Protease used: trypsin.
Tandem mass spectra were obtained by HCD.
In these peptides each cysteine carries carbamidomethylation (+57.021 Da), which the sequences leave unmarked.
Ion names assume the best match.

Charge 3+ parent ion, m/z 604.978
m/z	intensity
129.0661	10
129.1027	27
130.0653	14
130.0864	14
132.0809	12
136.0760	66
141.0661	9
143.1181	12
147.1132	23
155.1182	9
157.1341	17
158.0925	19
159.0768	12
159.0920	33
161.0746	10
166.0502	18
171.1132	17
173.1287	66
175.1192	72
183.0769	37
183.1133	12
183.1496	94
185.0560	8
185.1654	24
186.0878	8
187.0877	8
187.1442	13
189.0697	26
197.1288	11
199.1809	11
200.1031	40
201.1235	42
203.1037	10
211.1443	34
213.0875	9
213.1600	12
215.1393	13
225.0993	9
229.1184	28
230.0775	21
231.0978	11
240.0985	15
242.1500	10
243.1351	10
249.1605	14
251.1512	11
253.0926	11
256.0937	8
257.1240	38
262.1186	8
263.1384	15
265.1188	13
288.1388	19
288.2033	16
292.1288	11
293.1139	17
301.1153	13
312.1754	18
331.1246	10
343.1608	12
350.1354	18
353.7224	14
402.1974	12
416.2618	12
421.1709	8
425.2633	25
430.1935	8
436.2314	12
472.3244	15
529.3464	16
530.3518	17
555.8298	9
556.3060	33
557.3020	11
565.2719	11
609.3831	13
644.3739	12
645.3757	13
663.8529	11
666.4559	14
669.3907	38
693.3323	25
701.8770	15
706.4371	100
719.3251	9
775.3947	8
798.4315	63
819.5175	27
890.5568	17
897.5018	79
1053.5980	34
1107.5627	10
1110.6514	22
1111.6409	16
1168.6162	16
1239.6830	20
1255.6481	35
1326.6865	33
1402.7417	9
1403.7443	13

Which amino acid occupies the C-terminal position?
That is arginine (R).

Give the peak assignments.
175.1192 = y1; 312.1754 = y2; 425.2633 = y3; 556.3060 = y4; 669.3907 = y5; 798.4315 = y6; 897.5018 = y7; 1053.5980 = y9; 1168.6162 = y10; 1255.6481 = y11; 1326.6865 = y12; 663.8529 = y12 2+; 200.1031 = b2; 257.1240 = b3; 158.0925 = y1-NH3; 183.0769 = b2-NH3; 240.0985 = b3-NH3; 288.1388 = int. GMV; 331.1246 = int. ASDG

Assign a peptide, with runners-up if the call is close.
AQGMVASDGVVEIMLHR (99%)